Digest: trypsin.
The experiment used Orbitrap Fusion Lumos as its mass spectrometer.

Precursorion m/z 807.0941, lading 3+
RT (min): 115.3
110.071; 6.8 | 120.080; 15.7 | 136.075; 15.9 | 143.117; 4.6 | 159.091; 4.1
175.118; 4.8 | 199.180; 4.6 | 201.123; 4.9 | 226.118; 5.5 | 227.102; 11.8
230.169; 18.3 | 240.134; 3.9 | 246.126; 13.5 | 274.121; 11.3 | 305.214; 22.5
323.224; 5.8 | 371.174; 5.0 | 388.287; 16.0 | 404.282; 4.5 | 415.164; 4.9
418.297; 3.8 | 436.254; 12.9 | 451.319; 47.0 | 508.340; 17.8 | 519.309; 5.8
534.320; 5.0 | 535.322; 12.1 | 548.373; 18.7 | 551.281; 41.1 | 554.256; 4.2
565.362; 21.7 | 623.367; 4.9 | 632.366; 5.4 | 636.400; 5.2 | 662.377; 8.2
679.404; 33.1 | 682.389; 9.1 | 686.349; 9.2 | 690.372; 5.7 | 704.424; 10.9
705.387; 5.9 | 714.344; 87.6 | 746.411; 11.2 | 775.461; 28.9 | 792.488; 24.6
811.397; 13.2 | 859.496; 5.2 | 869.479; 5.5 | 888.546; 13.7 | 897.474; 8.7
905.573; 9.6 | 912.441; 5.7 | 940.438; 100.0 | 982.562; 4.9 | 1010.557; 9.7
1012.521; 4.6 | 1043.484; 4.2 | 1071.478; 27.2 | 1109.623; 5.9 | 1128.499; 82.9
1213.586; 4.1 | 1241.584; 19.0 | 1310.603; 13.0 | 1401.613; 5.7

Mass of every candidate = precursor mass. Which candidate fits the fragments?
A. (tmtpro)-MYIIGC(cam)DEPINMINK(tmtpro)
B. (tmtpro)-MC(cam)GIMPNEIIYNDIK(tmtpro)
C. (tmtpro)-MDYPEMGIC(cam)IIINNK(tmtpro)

Choice C ((tmtpro)-MDYPEMGIC(cam)IIINNK(tmtpro)). How many b and y ions does each candidate match? 3 for A, 3 for B and 14 for C.

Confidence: very high, 99%
Matched peaks:
mz,ion
136.075,imm(Y)
227.102,internal PE
246.126,internal IC(cam)-CO
274.121,internal IC(cam)
305.214,tag ion
415.164,internal PEMG
436.254,b1
451.319,y1
551.281,b2
565.362,y2
662.377,y3-NH3
679.404,y3
686.349,a3
714.344,b3
775.461,y4-NH3
792.488,y4
811.397,b4
888.546,y5-NH3
905.573,y5
912.441,a5
940.438,b5
1043.484,a6
1071.478,b6
1128.499,b7
1213.586,a8
1241.584,b8
1401.613,b9